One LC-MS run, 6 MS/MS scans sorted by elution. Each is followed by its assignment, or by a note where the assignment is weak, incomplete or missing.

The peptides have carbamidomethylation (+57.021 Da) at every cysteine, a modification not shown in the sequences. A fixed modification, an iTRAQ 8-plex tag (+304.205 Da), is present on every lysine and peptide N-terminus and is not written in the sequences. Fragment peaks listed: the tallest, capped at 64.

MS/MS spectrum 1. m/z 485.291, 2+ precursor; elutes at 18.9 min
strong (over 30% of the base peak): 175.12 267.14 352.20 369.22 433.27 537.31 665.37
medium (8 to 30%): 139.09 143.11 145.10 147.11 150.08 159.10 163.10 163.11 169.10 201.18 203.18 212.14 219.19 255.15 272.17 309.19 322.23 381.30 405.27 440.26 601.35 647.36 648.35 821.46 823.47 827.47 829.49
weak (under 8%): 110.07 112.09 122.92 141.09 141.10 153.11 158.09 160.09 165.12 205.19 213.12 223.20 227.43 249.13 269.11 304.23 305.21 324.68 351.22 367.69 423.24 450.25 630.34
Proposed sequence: AGPAPPR (confidence 75%)
Matched peaks: 175.12 is y1, 272.17 is y2, 369.22 is y3, 440.26 is y4, 537.31 is y5, 433.27 is b2, 601.35 is b4, 158.09 is y1-NH3, 255.15 is y2-NH3, 351.22 is y3-H2O, 352.20 is y3-NH3, 423.24 is y4-NH3, 405.27 is a2, 141.10 is internal PA-CO, 169.10 is internal PA, 112.09 is imm R-NH3

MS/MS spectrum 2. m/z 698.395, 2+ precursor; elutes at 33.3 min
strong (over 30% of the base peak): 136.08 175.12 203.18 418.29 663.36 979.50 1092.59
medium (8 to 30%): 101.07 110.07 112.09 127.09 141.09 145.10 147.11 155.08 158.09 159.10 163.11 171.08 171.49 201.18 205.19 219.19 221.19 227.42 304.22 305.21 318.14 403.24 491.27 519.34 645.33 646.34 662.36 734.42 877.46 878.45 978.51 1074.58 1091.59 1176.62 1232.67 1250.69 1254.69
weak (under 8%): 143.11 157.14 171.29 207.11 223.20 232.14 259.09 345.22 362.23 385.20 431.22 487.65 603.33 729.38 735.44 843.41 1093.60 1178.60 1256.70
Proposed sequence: LTSQPGYIGR (confidence 80%)
Matched peaks: 175.12 is y1, 232.14 is y2, 345.22 is y3, 662.36 is y6, 877.46 is y8, 978.51 is y9, 418.29 is b1, 519.34 is b2, 158.09 is y1-NH3, 645.33 is y6-NH3, 318.14 is internal PGY, 101.07 is imm Q, 112.09 is imm R-NH3, 136.08 is imm Y, 305.21 is tag ion

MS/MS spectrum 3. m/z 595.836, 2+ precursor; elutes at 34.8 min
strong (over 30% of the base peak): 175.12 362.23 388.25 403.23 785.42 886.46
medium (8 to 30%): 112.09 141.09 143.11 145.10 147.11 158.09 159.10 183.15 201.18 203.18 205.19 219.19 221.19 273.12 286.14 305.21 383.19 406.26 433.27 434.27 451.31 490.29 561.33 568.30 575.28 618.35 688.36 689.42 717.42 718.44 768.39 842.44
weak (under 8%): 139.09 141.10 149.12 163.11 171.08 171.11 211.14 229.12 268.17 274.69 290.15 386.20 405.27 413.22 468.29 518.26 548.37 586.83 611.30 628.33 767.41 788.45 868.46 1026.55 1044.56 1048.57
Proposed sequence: TPLGDLDR (confidence 98%)
Modified residues: only the fixed ones | Monoisotopic mass: 1189.6610 Da | Matched intensity: 43% | Bond coverage: 7 of 7 | Residues whose order the peaks leave open: none
Matched peaks: 175.12 is y1, 290.15 is y2, 403.23 is y3, 518.26 is y4, 575.28 is y5, 688.36 is y6, 785.42 is y7, 406.26 is b1, 788.45 is b5, 158.09 is y1-NH3, 273.12 is y2-NH3, 386.20 is y3-NH3, 767.41 is y7-H2O, 768.39 is y7-NH3, 586.83 is precursor-H2O++, 268.17 is internal PLG, 286.14 is internal LGD, 383.19 is internal PLGD, 611.30 is internal PLGDLD, 112.09 is imm R-NH3

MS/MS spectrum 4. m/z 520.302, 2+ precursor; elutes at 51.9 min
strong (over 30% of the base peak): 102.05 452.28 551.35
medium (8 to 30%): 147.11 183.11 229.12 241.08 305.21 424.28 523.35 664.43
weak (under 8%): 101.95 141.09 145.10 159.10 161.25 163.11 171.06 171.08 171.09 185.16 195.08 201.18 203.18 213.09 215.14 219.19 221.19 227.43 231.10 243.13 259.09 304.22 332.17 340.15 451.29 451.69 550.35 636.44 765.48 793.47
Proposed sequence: no reliable match

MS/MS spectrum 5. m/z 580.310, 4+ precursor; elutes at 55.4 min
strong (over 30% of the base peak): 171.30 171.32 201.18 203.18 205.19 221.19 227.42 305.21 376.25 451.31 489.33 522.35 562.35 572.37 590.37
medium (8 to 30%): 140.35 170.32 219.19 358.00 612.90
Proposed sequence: unknown

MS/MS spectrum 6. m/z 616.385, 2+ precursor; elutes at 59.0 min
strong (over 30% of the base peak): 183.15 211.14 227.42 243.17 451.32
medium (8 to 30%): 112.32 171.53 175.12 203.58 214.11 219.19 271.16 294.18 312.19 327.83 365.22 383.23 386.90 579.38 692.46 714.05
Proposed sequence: no confident match

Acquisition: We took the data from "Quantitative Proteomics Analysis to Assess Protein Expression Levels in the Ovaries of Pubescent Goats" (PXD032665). Source organism: Capra hircus. Conditions of this sample: strain: Anhui white goat; material: ovary; itraq mix: prepubertal and pubertal ovaries. The peptides result from digestion with trypsin. MS instrument: Q Exactive HF.